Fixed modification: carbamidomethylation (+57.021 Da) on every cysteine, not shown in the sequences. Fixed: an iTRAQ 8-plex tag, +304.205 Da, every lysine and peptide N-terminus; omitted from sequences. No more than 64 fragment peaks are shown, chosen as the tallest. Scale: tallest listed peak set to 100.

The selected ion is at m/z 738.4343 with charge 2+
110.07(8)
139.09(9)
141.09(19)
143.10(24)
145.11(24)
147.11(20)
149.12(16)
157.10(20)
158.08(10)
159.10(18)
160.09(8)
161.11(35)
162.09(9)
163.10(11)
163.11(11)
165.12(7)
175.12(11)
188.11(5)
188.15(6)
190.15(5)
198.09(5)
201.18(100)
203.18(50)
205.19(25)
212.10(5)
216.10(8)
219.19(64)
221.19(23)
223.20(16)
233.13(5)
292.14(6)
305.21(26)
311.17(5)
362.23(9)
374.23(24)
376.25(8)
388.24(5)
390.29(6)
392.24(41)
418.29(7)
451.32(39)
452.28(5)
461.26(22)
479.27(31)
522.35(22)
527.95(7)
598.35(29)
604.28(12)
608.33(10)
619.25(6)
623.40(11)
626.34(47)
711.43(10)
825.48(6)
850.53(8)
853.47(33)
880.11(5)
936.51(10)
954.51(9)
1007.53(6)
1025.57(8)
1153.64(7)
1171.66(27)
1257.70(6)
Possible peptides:
#1 SSFLNTAK (confidence 0.99)
Mods: only the fixed ones
Formula: C52[13C]14H110N16[15N]2O19
Calculated monoisotopic mass: 1474.8605 Da
Cleavages seen: 6 of 7
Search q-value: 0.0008
From protein: Uncharacterized protein (PTTT1_LOCUS41181, A0A8J9SFN4)
Precursor neutral mass: 1474.854 Da
Residues the ladder does not order: L4-N5
Ions assigned:
- intact tag, 305.21
- b1, 392.24
- y1, 451.32
- b2-H2O, 461.26
- b2, 479.27
- y2, 522.35
- a3, 598.35
- b3-H2O, 608.33
- y3, 623.40
- b3, 626.34
- y5, 850.53
- b5, 853.47
- b6-H2O, 936.51
- b6, 954.51
- b7-H2O, 1007.53
- b7, 1025.57

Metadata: Species of origin: Phaeodactylum tricornutum. Conditions of this sample: material: cells. The protein sample was treated with trypsin for digestion. Mass spectrometer used: LTQ Orbitrap Velos.